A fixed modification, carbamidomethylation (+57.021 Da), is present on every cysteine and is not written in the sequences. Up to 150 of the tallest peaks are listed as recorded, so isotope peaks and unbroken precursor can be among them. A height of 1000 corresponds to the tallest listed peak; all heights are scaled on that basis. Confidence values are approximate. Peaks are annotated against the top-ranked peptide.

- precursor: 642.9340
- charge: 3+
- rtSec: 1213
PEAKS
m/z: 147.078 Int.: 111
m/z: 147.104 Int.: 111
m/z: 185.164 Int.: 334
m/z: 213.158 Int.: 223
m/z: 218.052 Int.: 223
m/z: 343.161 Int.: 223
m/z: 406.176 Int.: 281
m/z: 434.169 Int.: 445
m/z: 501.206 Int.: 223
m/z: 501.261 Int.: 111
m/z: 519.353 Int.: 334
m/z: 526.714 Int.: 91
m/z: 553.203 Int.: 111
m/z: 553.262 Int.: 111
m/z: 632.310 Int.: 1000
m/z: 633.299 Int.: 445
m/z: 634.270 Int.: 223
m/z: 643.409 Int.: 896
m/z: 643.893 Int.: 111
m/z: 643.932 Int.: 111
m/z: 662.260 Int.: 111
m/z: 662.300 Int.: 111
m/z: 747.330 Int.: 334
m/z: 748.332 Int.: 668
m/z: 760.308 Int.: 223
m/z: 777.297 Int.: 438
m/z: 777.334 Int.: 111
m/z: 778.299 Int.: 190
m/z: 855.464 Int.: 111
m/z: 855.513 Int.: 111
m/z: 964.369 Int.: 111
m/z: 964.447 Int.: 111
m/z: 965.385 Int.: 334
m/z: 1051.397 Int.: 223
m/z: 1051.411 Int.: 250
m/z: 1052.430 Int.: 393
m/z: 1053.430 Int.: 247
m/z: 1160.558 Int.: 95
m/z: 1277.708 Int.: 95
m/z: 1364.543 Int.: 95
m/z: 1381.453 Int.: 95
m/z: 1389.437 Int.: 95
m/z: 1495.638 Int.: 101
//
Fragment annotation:
  632.310 y5+
  747.330 y6+
  964.369 y8+
  1051.411 y9+
  434.169 b4+
  777.297 b7+
  147.078 a2+
  406.176 a4+
  778.299 b7+ M+1
Peptide: SSCVLDDVSGCDPDCLK
ID confidence: fairly high, 90%
Error: -0.2 ppm | Intensity explained: 30% | Residues the ladder does not order: S1-V4, L5-D7, G10-C11, P13-K17

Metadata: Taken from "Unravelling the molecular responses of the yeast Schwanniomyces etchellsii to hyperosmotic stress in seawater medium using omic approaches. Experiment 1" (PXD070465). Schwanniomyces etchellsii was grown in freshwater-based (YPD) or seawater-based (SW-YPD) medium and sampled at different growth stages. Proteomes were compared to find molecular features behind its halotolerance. The sample: organism: Schwanniomyces etchellsii; strain: CECT 11406; material: yeast cells. Proteolysis: trypsin. Instrument = TripleTOF 6600+.